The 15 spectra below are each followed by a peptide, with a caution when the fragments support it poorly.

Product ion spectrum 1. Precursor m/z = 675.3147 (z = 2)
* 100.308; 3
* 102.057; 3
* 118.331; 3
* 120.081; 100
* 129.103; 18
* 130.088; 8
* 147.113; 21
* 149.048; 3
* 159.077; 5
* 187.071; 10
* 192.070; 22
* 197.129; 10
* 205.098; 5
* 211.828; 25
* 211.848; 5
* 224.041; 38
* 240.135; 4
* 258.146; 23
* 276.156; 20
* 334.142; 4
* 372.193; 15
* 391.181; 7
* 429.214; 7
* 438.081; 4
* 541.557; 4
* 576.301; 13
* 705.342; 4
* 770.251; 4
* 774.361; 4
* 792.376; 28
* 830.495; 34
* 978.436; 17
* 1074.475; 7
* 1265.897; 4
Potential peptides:
* [Gln->pyro-Glu]-QLFGESEGKDEK | 0.99
Explained intensity: 68%
Cleavages seen: 8 of 11
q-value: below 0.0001
Observed mass: 1348.615 Da
Order taken from the database: Q1-F3, G8-K9
Identified fragments: 102.057 (immonium E), 120.081 (immonium F), 129.103 (y1-18), 130.088 (y1-17), 147.113 (y1), 159.077 (int(GE-28)), 187.071 (int(GE)), 197.129 (a2), 205.098 (int(FG)), 258.146 (y2-18), 276.156 (y2), 334.142 (int(FGE)), 372.193 (b3), 391.181 (y3), 429.214 (b4), 576.301 (y5), 705.342 (y6), 774.361 (y7-18), 792.376 (y7), 978.436 (y9), 1074.475 (b10)

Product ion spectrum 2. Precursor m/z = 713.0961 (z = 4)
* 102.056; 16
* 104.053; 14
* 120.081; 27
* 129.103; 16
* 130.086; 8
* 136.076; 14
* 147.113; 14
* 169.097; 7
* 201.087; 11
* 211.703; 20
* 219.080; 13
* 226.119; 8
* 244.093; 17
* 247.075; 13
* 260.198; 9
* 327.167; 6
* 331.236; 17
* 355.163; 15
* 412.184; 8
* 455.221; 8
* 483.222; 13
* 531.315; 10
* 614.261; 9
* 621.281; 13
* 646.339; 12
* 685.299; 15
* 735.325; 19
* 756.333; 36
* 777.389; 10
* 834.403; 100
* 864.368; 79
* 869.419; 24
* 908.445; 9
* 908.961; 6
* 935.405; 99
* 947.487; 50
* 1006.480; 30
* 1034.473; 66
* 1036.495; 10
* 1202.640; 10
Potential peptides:
* RGEFMNEAVPAGEGAMAAILGMDAEALK | 0.99
Explained intensity: 83%
Cleavages seen: 14 of 27
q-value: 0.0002
Observed mass: 2848.355 Da
Order taken from the database: R1-M5, P10-M16, A17-I19, A24-E25
Identified fragments: 102.056 (immonium E), 104.053 (immonium M), 120.081 (immonium F), 129.103 (y1-18), 130.086 (y1-17), 147.113 (y1), 169.097 (int(PA)), 201.087 (int(EA)), 219.080 (int(MD-28)), 226.119 (int(PAG)), 244.093 (int(NE)), 247.075 (int(MD)), 260.198 (y2), 331.236 (y3), 355.163 (int(PAGE)), 412.184 (int(PAGEG)), 483.222 (int(PAGEGA)), 531.315 (y5), 621.281 (b5), 646.339 (y6), 735.325 (b6), 777.389 (y7), 834.403 (y8), 864.368 (b7), 908.445 (y19^2), 935.405 (b8), 947.487 (y9), 1006.480 (a9), 1034.473 (b9), 1202.640 (y12)

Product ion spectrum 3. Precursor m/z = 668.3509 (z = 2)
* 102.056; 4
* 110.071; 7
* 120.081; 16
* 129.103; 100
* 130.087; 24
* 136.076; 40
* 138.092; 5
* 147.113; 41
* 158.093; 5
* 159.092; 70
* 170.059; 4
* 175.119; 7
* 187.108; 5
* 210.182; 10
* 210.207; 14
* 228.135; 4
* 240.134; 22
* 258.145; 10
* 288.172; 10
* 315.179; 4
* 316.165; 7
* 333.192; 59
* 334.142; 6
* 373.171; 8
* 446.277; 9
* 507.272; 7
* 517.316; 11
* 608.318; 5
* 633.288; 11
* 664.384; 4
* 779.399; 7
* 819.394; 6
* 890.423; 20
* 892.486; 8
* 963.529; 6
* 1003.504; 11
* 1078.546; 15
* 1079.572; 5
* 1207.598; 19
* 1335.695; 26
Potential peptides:
* KEDALDFALWK | 0.99
Explained intensity: 79%
Cleavages seen: 10 of 10
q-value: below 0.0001
Observed mass: 1334.687 Da
Order taken from the database: none
Identified fragments: 102.056 (immonium E), 120.081 (immonium F), 129.103 (y1-18), 130.087 (y1-17), 147.113 (y1), 159.092 (immonium W), 240.134 (b2-18), 258.145 (b2), 315.179 (y2-18), 316.165 (y2-17), 333.192 (y2), 334.142 (int(DFA)), 373.171 (b3), 446.277 (y3), 517.316 (y4), 664.384 (y5), 779.399 (y6), 819.394 (b7), 890.423 (b8), 892.486 (y7), 963.529 (y8), 1003.504 (b9), 1078.546 (y9), 1207.598 (y10), 1335.695 (precursor)

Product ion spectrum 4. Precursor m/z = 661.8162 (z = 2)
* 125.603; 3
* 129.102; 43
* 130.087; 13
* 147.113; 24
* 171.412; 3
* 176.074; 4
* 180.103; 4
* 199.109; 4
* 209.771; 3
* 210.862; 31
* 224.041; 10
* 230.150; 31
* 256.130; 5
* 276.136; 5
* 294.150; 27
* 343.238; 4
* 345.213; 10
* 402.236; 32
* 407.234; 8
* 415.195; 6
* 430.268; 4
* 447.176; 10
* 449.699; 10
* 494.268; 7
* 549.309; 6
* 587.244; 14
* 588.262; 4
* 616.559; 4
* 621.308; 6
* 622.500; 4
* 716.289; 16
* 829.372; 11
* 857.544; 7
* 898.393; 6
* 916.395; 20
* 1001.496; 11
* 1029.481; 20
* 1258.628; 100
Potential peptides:
* REEGDEISLM[Oxidation]K | 0.99
Explained intensity: 49%
Cleavages seen: 7 of 10
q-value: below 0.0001
Observed mass: 1321.618 Da
Order taken from the database: R1-E3, G4-D5
Identified fragments: 129.102 (y1-18), 130.087 (y1-17), 147.113 (y1), 230.150 (y2-64), 276.136 (y2-18), 294.150 (y2), 343.238 (y3-64), 407.234 (y3), 415.195 (b3), 430.268 (y4-64), 449.699 (b8-18^2), 494.268 (y4), 587.244 (b5), 716.289 (b6), 829.372 (b7), 898.393 (b8-18), 1001.496 (a9), 1029.481 (b9)

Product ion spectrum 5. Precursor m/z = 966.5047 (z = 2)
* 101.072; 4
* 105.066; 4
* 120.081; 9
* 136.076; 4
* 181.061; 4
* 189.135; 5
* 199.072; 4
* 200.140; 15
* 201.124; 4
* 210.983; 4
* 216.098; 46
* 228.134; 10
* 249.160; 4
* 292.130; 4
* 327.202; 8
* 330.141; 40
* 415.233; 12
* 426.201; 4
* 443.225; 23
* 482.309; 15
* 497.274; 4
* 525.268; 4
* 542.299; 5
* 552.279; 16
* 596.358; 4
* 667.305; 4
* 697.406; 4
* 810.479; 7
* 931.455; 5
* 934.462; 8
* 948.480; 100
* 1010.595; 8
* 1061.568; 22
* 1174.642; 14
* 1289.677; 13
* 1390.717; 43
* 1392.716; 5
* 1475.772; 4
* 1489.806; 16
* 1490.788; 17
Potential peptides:
* SQNIVTELLPALDSFER | 0.90
Explained intensity: 51%
Cleavages seen: 6 of 16
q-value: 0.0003
Observed mass: 1930.995 Da
Order taken from the database: S1-Q2, E7-L9, P10-R17
Identified fragments: 101.072 (immonium Q), 120.081 (immonium F), 199.072 (b2-17), 200.140 (int(NI-28)), 201.124 (int(VT)), 216.098 (b2), 228.134 (int(NI)), 327.202 (int(NIV)), 330.141 (b3), 415.233 (a4), 426.201 (b4-17), 443.225 (b4), 525.268 (b5-17), 542.299 (b5), 934.462 (y8), 1289.677 (y11), 1390.717 (y12), 1489.806 (y13)

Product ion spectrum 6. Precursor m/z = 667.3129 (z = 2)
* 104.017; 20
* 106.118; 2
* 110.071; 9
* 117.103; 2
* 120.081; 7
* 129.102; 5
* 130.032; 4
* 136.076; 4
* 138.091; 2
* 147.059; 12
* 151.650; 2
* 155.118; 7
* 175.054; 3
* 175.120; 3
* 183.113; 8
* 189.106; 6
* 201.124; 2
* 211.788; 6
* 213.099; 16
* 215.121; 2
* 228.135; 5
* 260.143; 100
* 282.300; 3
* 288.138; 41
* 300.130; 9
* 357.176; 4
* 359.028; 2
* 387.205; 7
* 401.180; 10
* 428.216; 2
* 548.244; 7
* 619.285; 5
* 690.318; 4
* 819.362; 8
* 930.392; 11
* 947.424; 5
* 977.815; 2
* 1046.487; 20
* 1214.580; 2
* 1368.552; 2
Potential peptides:
* C[+71.0371]IVQEAAFTSHG | 0.90
Observed mass: 1332.611 Da
Identified fragments: 110.071 (immonium H), 120.081 (immonium F), 147.059 (a1), 213.099 (y2), 228.135 (int(VQ)), 260.143 (a2), 288.138 (b2), 300.130 (y3), 357.176 (int(VQE)), 387.205 (b3), 401.180 (y4), 428.216 (int(VQEA)), 548.244 (y5), 619.285 (y6), 690.318 (y7), 819.362 (y8), 930.392 (y9-17), 947.424 (y9), 1046.487 (y10)

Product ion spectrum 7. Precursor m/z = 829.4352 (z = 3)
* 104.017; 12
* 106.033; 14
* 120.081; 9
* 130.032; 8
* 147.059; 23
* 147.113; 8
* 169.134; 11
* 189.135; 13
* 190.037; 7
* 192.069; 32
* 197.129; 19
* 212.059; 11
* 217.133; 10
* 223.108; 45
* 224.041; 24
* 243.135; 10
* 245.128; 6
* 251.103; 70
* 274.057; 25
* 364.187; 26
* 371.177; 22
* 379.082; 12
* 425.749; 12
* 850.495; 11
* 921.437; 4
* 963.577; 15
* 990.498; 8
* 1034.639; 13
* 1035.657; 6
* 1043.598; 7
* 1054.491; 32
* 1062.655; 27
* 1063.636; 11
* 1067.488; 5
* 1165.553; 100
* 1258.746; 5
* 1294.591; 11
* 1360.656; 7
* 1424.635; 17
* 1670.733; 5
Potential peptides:
* IGIRPGQQIVPVC[+71.0371]PFTTM[+15.9949]ANEK | 0.90
Observed mass: 2485.284 Da
Identified fragments: 120.081 (immonium F), 147.113 (y1), 425.749 (b8^2), 850.495 (b8), 963.577 (b9), 990.498 (y9-64), 1054.491 (y9), 1062.655 (b10), 1258.746 (b12), 1360.656 (y12-64), 1424.635 (y12)

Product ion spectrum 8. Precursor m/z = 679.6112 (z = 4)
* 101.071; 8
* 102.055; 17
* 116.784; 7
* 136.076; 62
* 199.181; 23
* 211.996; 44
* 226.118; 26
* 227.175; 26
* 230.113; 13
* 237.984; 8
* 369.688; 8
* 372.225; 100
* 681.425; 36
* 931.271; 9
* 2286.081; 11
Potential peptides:
* ILLEDFAAVYTQLEQGNEPVLPQK | 0.60
Observed mass: 2714.416 Da
Identified fragments: 101.071 (immonium Q), 102.055 (immonium E), 136.076 (immonium Y), 199.181 (a2), 226.118 (int(PQ)), 227.175 (b2), 230.113 (int(TQ)), 372.225 (y3), 681.425 (y6)

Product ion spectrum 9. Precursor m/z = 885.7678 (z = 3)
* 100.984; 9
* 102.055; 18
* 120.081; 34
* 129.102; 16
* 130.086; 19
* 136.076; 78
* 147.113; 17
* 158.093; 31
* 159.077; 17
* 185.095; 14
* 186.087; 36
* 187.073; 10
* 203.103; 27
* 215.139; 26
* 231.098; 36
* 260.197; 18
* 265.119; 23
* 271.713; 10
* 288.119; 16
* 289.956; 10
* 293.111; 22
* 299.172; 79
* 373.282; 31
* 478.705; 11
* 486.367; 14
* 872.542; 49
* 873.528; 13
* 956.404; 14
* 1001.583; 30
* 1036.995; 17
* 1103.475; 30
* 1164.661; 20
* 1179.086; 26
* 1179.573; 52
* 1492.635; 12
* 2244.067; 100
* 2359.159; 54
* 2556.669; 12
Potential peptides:
* TETIAHC[+71.0371]EFTTGEYEGTEVILLK | 0.90
Observed mass: 2654.282 Da
Identified fragments: 102.055 (immonium E), 120.081 (immonium F), 129.102 (y1-18), 130.086 (y1-17), 136.076 (immonium Y), 147.113 (y1), 159.077 (int(TG)), 187.073 (int(GE)), 203.103 (a2), 215.139 (int(TI)), 231.098 (b2), 260.197 (y2), 265.119 (int(EY-28)), 288.119 (int(TGE)), 293.111 (int(EY)), 373.282 (y3), 478.705 (b8^2), 486.367 (y4), 872.542 (y8), 956.404 (b8), 1001.583 (y9), 1103.475 (b9), 1164.661 (y10)

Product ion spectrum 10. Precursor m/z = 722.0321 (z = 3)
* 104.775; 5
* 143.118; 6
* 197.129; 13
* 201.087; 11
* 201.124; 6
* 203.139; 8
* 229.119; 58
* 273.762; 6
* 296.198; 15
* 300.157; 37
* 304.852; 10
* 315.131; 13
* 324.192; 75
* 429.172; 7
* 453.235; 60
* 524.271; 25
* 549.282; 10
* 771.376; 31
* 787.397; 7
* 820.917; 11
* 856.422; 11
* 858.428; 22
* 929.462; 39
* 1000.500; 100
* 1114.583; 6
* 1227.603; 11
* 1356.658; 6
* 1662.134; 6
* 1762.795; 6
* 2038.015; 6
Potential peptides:
* [-17.0265]-QIVEAVGGAENIAAATHC[+71.0371]VTR | 0.90
Observed mass: 2163.074 Da
Identified fragments: 197.129 (a2), 201.087 (int(EA)), 201.124 (int(VT)), 229.119 (int(VE)), 296.198 (a3), 300.157 (int(VEA)), 315.131 (int(AEN)), 324.192 (b3), 453.235 (b4), 524.271 (b5), 549.282 (y4), 771.376 (y15^2), 787.397 (y6), 820.917 (y16^2), 856.422 (y17^2), 858.428 (y7), 929.462 (y8), 1000.500 (y9), 1356.658 (y12)

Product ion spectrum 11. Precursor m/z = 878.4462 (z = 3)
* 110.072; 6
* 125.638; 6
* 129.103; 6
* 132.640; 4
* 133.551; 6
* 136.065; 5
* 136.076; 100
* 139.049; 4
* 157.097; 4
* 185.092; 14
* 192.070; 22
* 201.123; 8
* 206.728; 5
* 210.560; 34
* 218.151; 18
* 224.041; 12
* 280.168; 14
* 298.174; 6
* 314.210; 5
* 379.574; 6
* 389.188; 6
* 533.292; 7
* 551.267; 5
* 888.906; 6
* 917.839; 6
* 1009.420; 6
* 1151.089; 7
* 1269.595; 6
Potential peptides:
* LGYPSILINNAAHSASDNYVSLDAK | 0.60
Observed mass: 2632.317 Da
Identified fragments: 110.072 (immonium H), 129.103 (y1-18), 136.076 (immonium Y), 157.097 (int(PS-28)), 185.092 (int(PS)), 201.123 (y2-17), 218.151 (y2), 280.168 (int(PSI-18)), 298.174 (int(PSI)), 314.210 (int(SIL)), 533.292 (y5), 888.906 (y17^2), 1151.089 (b22^2), 1269.595 (y12)

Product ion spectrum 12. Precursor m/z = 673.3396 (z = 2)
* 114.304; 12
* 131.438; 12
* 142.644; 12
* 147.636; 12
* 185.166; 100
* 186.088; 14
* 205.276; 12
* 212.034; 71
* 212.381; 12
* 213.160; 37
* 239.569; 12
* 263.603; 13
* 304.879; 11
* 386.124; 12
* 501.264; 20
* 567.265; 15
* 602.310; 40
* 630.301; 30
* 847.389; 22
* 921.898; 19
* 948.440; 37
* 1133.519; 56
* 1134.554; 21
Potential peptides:
* LVGQTEDENGKR | 0.90
Explained intensity: 46%
Cleavages seen: 3 of 11
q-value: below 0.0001
Observed mass: 1344.665 Da
Order taken from the database: L1-V2, G3-Q4, E6-R12
Identified fragments: 185.166 (a2), 186.088 (int(GQ)), 213.160 (b2), 567.265 (y10^2), 847.389 (y7), 948.440 (y8), 1133.519 (y10)

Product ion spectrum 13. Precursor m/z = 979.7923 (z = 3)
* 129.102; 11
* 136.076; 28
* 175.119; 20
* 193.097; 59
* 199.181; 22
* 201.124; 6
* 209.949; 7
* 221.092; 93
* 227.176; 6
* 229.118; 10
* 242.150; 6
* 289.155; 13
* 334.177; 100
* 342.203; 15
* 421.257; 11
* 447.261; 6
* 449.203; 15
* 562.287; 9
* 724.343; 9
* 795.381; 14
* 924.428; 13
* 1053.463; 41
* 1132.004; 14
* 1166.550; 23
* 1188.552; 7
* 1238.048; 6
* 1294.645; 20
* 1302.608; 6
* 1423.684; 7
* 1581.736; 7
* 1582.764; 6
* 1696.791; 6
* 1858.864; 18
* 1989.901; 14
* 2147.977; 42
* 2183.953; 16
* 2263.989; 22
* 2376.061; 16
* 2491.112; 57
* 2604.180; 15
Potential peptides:
* GYLIDLDGTMYNGTEKIEEAC[+71.0371]EFVR | 0.90
Observed mass: 2936.355 Da
Identified fragments: 136.076 (immonium Y), 175.119 (y1), 193.097 (a2), 199.181 (int(LI-28)), 201.124 (int(ID-28)), 221.092 (b2), 227.176 (int(LI)), 229.118 (int(ID)), 334.177 (b3), 342.203 (int(LID)), 421.257 (y3), 447.261 (b4), 562.287 (b5), 724.343 (y5), 795.381 (y6), 924.428 (y7), 1053.463 (y8), 1132.004 (y19^2), 1166.550 (y9), 1188.552 (y20^2), 1294.645 (y10), 1302.608 (y22^2), 1423.684 (y11), 1858.864 (y15), 1989.901 (y16), 2147.977 (y18), 2376.061 (y20), 2491.112 (y21), 2604.180 (y22)

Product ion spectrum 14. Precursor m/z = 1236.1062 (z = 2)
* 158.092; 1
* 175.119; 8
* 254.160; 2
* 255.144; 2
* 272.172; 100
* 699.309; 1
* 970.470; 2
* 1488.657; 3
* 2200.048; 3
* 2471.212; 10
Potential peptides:
* IAVELADEPIFTSDNPRSEDPR | 0.60
Observed mass: 2470.198 Da
Identified fragments: 158.092 (y1-17), 175.119 (y1), 254.160 (y2-18), 255.144 (y2-17), 272.172 (y2), 970.470 (y8), 2200.048 (b20), 2471.212 (precursor)

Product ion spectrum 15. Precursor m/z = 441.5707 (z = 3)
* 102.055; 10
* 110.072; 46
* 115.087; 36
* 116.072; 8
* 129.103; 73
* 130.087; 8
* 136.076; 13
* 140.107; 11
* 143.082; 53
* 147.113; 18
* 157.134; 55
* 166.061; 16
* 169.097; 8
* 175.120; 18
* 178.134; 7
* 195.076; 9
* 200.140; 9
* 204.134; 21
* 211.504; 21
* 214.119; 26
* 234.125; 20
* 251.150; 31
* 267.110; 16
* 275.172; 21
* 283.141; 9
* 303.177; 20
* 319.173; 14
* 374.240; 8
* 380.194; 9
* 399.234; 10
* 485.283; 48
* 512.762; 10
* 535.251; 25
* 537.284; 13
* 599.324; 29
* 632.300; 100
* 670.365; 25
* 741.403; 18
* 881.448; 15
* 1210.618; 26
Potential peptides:
* KKYEEAAEVAGK | 0.90
Explained intensity: 18%
Cleavages seen: 5 of 11
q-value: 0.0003
Observed mass: 1321.690 Da
Order taken from the database: Y3-E8
Identified fragments: 102.055 (immonium E), 129.103 (b2^2), 130.087 (y1-17), 136.076 (immonium Y), 147.113 (y1), 204.134 (y2), 275.172 (y3), 374.240 (y4)

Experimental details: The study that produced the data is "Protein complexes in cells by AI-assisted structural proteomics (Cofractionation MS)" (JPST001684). The origin of the sample is Bacillus subtilis subsp. subtilis str. 168. Protease for the digest: trypsin. The spectra were recorded on Q Exactive.